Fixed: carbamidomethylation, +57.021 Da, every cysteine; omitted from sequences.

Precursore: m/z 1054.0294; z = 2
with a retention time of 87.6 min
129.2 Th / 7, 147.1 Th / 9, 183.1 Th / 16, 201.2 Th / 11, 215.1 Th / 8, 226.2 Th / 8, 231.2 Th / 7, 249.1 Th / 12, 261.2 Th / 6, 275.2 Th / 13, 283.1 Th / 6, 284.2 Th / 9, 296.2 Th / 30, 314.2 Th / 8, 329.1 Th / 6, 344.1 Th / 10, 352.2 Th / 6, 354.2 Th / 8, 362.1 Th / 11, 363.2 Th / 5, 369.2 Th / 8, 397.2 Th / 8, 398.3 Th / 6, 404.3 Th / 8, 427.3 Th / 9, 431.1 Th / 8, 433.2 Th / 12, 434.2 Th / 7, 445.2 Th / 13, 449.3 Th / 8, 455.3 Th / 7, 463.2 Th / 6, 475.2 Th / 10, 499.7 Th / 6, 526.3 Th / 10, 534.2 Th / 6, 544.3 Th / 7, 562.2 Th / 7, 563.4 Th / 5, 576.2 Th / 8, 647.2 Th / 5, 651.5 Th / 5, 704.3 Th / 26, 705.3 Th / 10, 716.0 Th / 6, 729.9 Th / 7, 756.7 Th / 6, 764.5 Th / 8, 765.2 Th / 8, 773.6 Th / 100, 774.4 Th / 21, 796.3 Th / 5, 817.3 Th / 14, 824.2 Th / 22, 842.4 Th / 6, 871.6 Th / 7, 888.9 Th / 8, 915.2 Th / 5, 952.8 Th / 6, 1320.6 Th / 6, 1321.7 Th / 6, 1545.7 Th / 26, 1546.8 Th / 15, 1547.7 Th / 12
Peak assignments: 773.6 [y17++], 296.2 [b3-H2O], 704.3 [y8], 1545.7 [y17], 824.2 [y18++], 183.1 [b2-H2O], 1546.8 [y17 isotope], 817.3 [y9], 275.2 [y3], 433.2 [a4], 201.2 [b2], 475.2 [y5], 705.3 [y8 isotope], 147.1 [y1], 576.2 [y6], 404.3 [y4], 764.5 [y17-H2O++], 314.2 [b3], 562.2 [b5], 544.3 [b5-H2O], 1320.6 [y15], 1321.7 [y15 isotope], 647.2 [y7]
Assignment: VTLFTPQGATGGCIGATAEGAK (secure)
Mods: only the fixed ones | Formula: C90H147N25O31S | Calculated monoisotopic mass: 2106.0416 Da | Cleavages seen: 13 of 21 | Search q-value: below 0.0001 | From protein: UPF3 regulator of nonsense transcripts homolog B (yeast) (Upf3b, Q3ULL6) | Location: 14-35 | Species: Mus musculus | Precursor neutral mass: 2106.044 Da | Order taken from the database: V1-T2, P6-Q7, G8-C13, G20-A21

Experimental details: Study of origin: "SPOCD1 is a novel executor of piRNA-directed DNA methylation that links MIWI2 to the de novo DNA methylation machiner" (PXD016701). In terms of species, the sample is from Mus musculus. Recorded for this sample: material: foetal testis; time: embryonic day 16.5; genotype: wild type; treatment: benzonase; extract: anti-HA immunoprecipitation. Digestion of the proteins employed trypsin. Instrument: Orbitrap Fusion Lumos (fragmentation by HCD). Fragment m/z values are accurate only to about 0.5.